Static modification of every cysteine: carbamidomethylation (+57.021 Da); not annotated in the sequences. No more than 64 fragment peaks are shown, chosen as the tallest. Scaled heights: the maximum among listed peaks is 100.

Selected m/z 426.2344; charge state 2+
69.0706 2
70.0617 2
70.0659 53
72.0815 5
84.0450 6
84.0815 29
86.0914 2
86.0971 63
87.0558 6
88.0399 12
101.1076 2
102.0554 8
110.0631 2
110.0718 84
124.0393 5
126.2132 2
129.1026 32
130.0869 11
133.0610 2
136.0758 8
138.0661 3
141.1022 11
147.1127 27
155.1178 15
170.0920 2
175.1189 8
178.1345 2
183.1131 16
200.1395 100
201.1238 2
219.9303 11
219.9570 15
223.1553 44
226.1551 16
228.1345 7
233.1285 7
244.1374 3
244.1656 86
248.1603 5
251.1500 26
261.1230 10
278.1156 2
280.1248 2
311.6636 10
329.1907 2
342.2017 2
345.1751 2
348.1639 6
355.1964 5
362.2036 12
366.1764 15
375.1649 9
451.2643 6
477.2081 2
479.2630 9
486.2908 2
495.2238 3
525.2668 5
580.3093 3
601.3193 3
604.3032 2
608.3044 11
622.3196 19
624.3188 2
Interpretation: HIDIEPK (confidence 0.99)
Modified residues: none
Chemical formula: C38H62N10O12
Theoretical neutral mass: 850.4549 Da
Precursor error: -0.7 ppm
Bond coverage: 5 of 6
Protein: Glucosamine-6-phosphate deaminase (Gnpda, Q9VMP9)
Protein's organism: Drosophila melanogaster
Neutral mass: 850.454 Da
What each peak is: 147.1127 y1 +K; 244.1656 y2 +P; 486.2908 y4 +IE; 601.3193 y5 +D; 251.1500 b2 +HI; 366.1764 b3 +D; 479.2630 b4 +I; 608.3044 b5 +E; 129.1026 y1-H2O; 130.0869 y1-NH3; 226.1551 y2-H2O; 355.1964 y3-H2O; 348.1639 b3-H2O; 223.1553 a2; 451.2643 a4; 580.3093 a5; 342.2017 IDI internal; 70.0659 P immonium; 84.0450 E-H2O immonium; 84.0815 K-NH3 immonium; 86.0971 L/I immonium; 88.0399 D immonium; 101.1076 K immonium; 102.0554 E immonium; 110.0718 H immonium

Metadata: The specimen is from Drosophila melanogaster. Sample conditions: material: flight muscle. Digestion was done with trypsin. MS instrument: Q Exactive HF | fragmentation: HCD.